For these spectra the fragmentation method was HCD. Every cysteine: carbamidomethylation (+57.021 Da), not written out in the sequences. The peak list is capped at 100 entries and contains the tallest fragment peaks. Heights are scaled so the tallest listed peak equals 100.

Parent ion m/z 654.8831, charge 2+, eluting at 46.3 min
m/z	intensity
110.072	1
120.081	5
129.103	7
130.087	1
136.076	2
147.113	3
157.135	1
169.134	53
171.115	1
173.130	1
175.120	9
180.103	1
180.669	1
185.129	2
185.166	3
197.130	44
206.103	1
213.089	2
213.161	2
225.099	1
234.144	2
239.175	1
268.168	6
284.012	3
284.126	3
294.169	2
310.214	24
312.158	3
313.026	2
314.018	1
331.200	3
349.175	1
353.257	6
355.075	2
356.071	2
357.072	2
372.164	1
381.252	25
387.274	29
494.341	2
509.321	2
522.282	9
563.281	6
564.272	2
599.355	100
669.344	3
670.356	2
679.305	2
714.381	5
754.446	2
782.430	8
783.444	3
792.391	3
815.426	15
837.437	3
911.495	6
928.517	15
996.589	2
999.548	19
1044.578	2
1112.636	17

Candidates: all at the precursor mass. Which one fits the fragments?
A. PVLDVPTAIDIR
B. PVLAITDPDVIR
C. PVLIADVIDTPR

Chosen: B (PVLAITDPDVIR). Tally of matched b and y ions: 5 for A, 12 for B and 7 for C.

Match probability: 0.99
Explained peaks: 175.120: y(1); 387.274: y(3); 599.355: y(5); 714.381: y(6); 815.426: y(7); 928.517: y(8); 999.548: y(9); 1112.636: y(10); 197.130: b(2); 310.214: b(3); 381.252: b(4); 494.341: b(5); 911.495: y(8)-NH3; 169.134: a(2); 353.257: a(4); 157.135: internal LA-CO; 185.129: internal LA; 185.166: internal VL-CO; 213.089: internal DP; 213.161: internal VL; 312.158: internal PDV